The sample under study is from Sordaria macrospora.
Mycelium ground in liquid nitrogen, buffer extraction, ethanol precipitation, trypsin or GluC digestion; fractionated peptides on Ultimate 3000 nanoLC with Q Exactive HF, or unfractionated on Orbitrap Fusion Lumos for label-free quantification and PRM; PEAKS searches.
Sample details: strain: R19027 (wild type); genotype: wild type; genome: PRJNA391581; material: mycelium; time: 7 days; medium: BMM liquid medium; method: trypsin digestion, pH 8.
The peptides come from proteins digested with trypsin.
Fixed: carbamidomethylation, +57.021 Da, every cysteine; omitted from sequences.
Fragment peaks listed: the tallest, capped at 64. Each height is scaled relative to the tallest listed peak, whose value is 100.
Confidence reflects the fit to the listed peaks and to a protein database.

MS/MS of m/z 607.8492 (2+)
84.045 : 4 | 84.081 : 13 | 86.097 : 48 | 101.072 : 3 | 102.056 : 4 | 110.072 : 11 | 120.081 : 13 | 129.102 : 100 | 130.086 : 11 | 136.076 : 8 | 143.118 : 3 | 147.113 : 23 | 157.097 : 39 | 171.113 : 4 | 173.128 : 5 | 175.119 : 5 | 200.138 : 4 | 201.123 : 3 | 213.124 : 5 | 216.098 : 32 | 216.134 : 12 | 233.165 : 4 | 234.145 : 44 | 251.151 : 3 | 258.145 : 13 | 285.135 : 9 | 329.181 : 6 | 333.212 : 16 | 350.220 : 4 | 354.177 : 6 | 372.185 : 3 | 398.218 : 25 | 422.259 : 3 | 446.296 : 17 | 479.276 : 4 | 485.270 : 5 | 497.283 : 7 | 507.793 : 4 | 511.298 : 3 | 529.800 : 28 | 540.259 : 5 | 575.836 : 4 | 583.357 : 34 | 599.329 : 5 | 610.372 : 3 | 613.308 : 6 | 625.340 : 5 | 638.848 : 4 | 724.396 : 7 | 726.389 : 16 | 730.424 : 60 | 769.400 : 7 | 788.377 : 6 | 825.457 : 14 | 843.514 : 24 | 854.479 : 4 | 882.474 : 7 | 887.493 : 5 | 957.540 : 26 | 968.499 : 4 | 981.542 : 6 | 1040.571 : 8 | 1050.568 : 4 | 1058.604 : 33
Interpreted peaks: 84.081 Imm-K-17, 86.097 Imm-L/I, 110.072 Imm-H, 120.081 Imm-F, 129.102 a_2, 130.086 y_1-17, 147.113 y_1, 157.097 b_2, 173.128 internal-VT-28, 201.123 internal-VT, 216.098 internal-TN, 216.134 y_2-18, 234.145 y_2, 251.151 internal-HI, 258.145 b_3, 285.135 internal-FH, 329.181 internal-TNL, 333.212 y_3, 350.220 internal-HIV, 354.177 b_4-18, 372.185 b_4, 398.218 internal-LFH, 422.259 y_7^2+, 446.296 y_4, 479.276 y_8^2+, 485.270 b_5, 497.283 internal-FHIV, 511.298 internal-LFHI, 529.800 y_9^2+, 583.357 y_5, 599.329 p-17^2+, 730.424 y_6, 769.400 b_7, 843.514 y_7, 882.474 b_8, 957.540 y_8, 981.542 b_9, 1040.571 y_9-18, 1050.568 b_10-18, 1058.604 y_9
Possible identities:
1) GVTNLFHIVSK | 0.99
Molecular formula: C56H91N15O15
Precursor error: +1.6 ppm
Share of listed intensity explained: 84%
Cleavages seen: 9 of 10
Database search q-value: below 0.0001
Protein match: Dehydrogenase FUB6 (SMACR_05844, A0A8S8ZIN7)
Measured neutral mass: 1213.684 Da
Termini: one end was not made by the enzyme
Stretches of unproven order: G1-V2